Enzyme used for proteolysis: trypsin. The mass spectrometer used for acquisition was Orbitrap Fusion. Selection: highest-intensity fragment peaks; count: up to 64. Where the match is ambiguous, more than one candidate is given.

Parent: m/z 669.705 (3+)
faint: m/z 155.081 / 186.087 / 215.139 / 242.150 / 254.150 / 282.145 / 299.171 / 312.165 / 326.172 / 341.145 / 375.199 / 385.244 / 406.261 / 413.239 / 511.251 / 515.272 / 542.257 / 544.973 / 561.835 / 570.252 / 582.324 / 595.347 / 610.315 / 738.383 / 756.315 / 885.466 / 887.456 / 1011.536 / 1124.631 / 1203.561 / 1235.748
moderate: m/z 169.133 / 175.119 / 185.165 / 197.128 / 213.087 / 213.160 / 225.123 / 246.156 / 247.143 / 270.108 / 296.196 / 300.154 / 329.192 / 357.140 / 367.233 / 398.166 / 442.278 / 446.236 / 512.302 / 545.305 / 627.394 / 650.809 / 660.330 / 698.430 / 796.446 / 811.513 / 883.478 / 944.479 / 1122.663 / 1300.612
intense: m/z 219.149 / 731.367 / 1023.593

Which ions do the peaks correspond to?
[(175.119, "y1+"), (219.149, "a2+"), (242.150, "internal-IAG"), (247.143, "b2+"), (270.108, "internal-GPD"), (299.171, "internal-GQL"), (312.165, "y3-NH3+"), (326.172, "internal-PDI"), (329.192, "y3+"), (341.145, "internal-AGPD"), (375.199, "b4+"), (398.166, "internal-PDGQ"), (406.261, "y8++"), (442.278, "y4+"), (511.251, "internal-PDGQL"), (512.302, "y10++"), (561.835, "y11++"), (582.324, "internal-PDIAGK"), (610.315, "internal-PDGQLV"), (627.394, "y6+"), (698.430, "y7+"), (811.513, "y8+"), (1023.593, "y10+"), (1122.663, "y11+"), (1235.748, "y12+")]

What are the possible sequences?
FVAGPDGQLVPDIAGKLPGR (confidence 99%)
Likely interfering peptide: ELGIPVVPGSDGGVADVAEAR [z=3] - y2+ 246.156, b3+ 300.154, b4+ 413.239, y4+ 446.236, y5+ 545.305, y6+ 660.330, y7+ 731.367, y9+ 887.456, y10+ 944.479, y13+ 1203.561, y14+ 1300.612